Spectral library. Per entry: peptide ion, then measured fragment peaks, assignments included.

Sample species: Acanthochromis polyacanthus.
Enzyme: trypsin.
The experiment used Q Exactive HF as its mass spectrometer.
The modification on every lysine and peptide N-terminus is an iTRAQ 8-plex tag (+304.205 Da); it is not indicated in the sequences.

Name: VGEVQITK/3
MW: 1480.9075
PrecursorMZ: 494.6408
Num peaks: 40
101.07 12 imm Q
102.06 8 imm E
110.07 15
136.08 5
139.09 6
141.09 7
143.10 13
145.11 7
147.11 9
149.12 5
158.08 8
159.10 9
160.09 100
161.11 10
162.09 15
163.10 28
165.12 8
166.10 18
175.12 9
187.07 6
201.18 25
203.18 6
205.19 11
219.19 17
221.20 6
223.20 7
305.21 16 whole tag
404.20 11
404.28 19 b(1)
418.29 5
451.31 39 y(1)
458.81 18
461.30 10 b(2)
506.22 16
552.36 31 y(2)
562.35 6 a(3)
590.34 45 b(3)
665.45 11 y(3)
689.41 13 b(4)
817.47 14 b(5)
ID confidence: 0.99

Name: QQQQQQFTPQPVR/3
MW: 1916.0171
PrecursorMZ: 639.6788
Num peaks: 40
101.07 83 imm Q
128.08 13
129.07 30
141.10 7
143.10 15
145.11 7
146.09 28
147.11 20
160.09 12
163.10 13
175.12 54 y(1)
201.18 29
205.19 7
212.51 7
219.19 30
226.12 28 PQ internal
239.11 26
240.10 58
249.12 7 FT internal
257.12 32 QQ internal
305.21 22
351.13 17
354.21 24 y(3)-17
359.17 6
367.17 11
368.16 21
371.24 47 y(3)
385.18 6 QQQ internal
433.27 94 b(1)
450.29 7
561.33 49 b(2)
596.35 100 y(5)
689.39 32 b(3)
697.40 35 y(6)
817.44 18 b(4)
844.47 54 y(7)
945.50 13 b(5)
955.50 12 y(8)-17
972.53 34 y(8)
1100.58 14 y(9)
ID confidence: 0.99

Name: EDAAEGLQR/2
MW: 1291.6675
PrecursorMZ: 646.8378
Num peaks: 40
139.09 15
141.10 20
143.10 34
145.11 35
147.11 27
149.12 19
160.09 100
161.11 27
162.09 37
163.10 75
165.12 14
166.10 46
175.12 81 y(1)
201.18 99
203.18 19
205.14 15
205.19 29
219.19 48
223.20 17
305.21 22 whole tag
376.24 16
404.28 14
434.25 82 b(1)
453.28 40
473.29 23 y(4)
513.32 17
547.34 40
549.28 18 b(2)
560.28 36
564.36 35
629.33 42
744.40 29 y(7)
810.36 16
859.43 14 y(8)
987.51 62
988.49 71
1074.50 14
1147.61 17
1148.59 18
1152.60 13
ID confidence: 0.99